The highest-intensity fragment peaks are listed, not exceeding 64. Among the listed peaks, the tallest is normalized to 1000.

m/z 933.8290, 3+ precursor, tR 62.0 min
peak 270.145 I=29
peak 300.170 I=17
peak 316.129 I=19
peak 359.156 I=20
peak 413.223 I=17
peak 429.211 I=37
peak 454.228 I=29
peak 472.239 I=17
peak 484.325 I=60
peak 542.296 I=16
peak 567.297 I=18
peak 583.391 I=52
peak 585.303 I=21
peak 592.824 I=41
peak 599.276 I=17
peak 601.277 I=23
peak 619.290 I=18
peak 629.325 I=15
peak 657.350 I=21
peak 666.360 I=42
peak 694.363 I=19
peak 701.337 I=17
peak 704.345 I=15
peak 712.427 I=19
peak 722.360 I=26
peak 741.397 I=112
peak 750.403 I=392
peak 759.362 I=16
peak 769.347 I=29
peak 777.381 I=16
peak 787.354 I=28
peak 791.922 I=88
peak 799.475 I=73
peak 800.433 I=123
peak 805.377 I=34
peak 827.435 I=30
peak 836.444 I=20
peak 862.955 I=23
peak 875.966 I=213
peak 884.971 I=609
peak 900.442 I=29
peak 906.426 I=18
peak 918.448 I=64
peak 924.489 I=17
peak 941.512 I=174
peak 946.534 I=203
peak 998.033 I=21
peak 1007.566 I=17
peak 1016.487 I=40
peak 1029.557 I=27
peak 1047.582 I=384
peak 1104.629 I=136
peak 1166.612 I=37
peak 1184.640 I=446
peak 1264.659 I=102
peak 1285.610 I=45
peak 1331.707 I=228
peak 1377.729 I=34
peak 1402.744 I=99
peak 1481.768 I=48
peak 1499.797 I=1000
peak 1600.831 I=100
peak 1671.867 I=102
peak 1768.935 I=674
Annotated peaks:
270.15 → internal PAT
300.17 → internal WL
316.13 → internal EW
359.16 → b(4)-H2O
429.21 → internal LEW
472.24 → b(5)-H2O
484.33 → y(4)
542.30 → internal LEWL
583.39 → y(5)
585.30 → internal PATPAF
592.82 → y(10) 2+
601.28 → b(6)-H2O
619.29 → b(6)
657.35 → y(11)-H2O 2+
666.36 → y(11) 2+
701.34 → internal PAFHTF
712.43 → y(6)
741.40 → y(13)-H2O 2+
750.40 → y(13) 2+
777.38 → a(7)
787.35 → b(7)-H2O
791.92 → y(14)-H2O 2+
805.38 → b(7)
827.44 → y(15)-H2O 2+
836.44 → y(15) 2+
875.97 → y(16)-H2O 2+
884.97 → y(16) 2+
900.44 → b(8)-H2O
918.45 → b(8)
941.51 → y(17) 2+
946.53 → y(8)
1047.58 → y(9)
1184.64 → y(10)
1331.71 → y(11)
1402.74 → y(12)
1499.80 → y(13)
1600.83 → y(14)
1768.94 → y(16)
Top hit: TSTSLEWLLPATPAFHTFSEVPVLR
Conf.: very high
Modified residues: none; Monoisotopic mass: 2798.4643 Da; Mass error: +0.3 ppm; Share of listed intensity explained: 84%; Bonds covered: 15 of 24; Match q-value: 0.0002; From protein: Cytochrome c oxidase subunit 1 (cox1, Q8LYW2); Observed mass: 2798.465 Da

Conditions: Origin (species): Polytomella sp. SAG 198.80. Sample details: strain: SAG 198.80; material: cells; medium: HBP medium with butyrate (1 gC/L); time: exponential growth phase. Proteins were cut into peptides with trypsin. The experiment used Q Exactive HF as its mass spectrometer.